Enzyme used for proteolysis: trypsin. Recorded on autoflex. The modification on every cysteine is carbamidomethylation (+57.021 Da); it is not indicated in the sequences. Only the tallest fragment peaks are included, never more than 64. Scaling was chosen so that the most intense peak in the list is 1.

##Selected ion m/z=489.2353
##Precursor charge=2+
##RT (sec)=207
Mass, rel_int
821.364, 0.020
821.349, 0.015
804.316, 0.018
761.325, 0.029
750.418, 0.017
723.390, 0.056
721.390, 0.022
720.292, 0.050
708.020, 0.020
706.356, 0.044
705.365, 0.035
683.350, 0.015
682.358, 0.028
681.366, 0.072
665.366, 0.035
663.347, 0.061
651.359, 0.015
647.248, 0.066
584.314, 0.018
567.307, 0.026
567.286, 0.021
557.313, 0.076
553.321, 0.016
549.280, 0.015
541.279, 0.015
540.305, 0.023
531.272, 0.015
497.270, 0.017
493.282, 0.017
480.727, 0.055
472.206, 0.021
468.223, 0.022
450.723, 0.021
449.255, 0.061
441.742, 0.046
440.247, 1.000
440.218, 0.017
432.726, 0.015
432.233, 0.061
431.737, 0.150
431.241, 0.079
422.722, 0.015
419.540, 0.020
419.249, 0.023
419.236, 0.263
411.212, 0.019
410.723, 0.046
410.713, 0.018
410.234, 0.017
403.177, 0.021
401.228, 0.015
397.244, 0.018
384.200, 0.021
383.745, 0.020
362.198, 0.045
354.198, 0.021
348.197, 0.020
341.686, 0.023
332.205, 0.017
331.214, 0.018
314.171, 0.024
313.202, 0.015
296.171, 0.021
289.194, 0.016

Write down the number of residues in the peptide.
Residues: 7.

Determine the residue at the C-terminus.
R (arginine).

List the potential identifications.
1) RPS(+79.97)PERR | fairly high, 95%

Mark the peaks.
y2 331.21; y4 557.31; y6 821.36; b5 647.25; y6-H3PO4 723.39; y6-H3PO4 2+ 362.20; b5-H3PO4 549.28; b6-H3PO4 705.37; p-H3PO4 2+ 440.25; p-NH3 2+ 480.73

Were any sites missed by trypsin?
Cleavage did not occur after R6; the total is 1.

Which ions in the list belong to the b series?
b5.